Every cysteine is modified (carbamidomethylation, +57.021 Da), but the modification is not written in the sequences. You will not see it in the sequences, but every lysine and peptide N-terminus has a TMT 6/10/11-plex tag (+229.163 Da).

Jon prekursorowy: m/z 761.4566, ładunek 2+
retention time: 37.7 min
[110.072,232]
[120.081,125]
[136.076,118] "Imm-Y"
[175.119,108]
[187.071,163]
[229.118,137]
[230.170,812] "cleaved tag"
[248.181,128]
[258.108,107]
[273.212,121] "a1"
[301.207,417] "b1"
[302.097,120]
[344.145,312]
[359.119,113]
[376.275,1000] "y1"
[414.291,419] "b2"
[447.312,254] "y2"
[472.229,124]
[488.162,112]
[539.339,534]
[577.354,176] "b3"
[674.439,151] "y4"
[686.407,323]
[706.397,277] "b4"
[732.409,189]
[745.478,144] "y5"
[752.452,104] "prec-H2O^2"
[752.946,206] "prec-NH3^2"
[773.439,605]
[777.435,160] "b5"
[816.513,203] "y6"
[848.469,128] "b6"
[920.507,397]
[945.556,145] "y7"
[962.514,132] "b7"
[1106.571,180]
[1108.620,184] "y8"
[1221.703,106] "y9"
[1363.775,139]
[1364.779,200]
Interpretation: ALYEAANLAK (very high)
Mods: only the fixed ones; Molecular formula: C64[13C]8H118N14[15N]2O19; Theoretical neutral mass: 1520.8968 Da; Backbone bonds with an ion: 9 of 9; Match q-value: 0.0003; Order not shown by the fragments: none

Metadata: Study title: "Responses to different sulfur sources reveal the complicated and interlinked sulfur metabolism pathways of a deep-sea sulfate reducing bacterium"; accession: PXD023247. Organism(s): Oceanidesulfovibrio marinus. Experimental condition: run type: fraction series; strain: CS1; material: cells. Peptides were generated by digestion with trypsin. Precursors were fragmented using HCD; instrument: Q Exactive Plus.